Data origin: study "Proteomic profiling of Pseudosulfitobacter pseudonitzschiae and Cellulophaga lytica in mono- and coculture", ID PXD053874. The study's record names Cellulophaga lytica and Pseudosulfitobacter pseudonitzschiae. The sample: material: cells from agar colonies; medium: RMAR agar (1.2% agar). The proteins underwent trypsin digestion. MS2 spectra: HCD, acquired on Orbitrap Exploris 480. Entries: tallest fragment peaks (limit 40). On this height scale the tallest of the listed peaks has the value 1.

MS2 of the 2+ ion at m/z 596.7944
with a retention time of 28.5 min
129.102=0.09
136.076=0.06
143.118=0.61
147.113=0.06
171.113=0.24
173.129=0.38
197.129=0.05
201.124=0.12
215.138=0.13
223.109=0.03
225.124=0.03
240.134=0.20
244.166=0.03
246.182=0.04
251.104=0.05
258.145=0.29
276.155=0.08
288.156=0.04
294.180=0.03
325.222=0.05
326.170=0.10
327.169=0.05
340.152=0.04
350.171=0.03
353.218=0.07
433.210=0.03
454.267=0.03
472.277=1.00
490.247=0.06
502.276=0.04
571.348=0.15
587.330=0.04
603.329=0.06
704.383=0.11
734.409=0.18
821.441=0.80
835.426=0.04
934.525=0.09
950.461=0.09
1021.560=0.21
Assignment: ELDMTIEDVK
Posterior probability: 0.90
Modified residues: none | Calculated monoisotopic mass: 1191.5693 Da | Share of listed intensity explained: 13% | Bond coverage: 7 of 9 | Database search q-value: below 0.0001 | Source protein: RNA polymerase, sigma 70 subunit, RpoD subfamily (Celly_0659, F0RB92)
Matched peaks: 129.102 is y1-H2O, 147.113 is y1, 215.138 is a2, 225.124 is b2-H2O, 246.182 is y2, 340.152 is b3-H2O, 490.247 is y4, 603.329 is y5, 704.383 is y6, 835.426 is y7, 950.461 is y8
Probable co-eluting peptide: GISISYVPVEK, charge 2, m/z 596.34; its peaks: 171.113 is b2, 258.145 is b3, 276.155 is y2, 472.277 is y4, 571.348 is y5, 734.409 is y6, 821.441 is y7, 934.525 is y8, 1021.560 is y9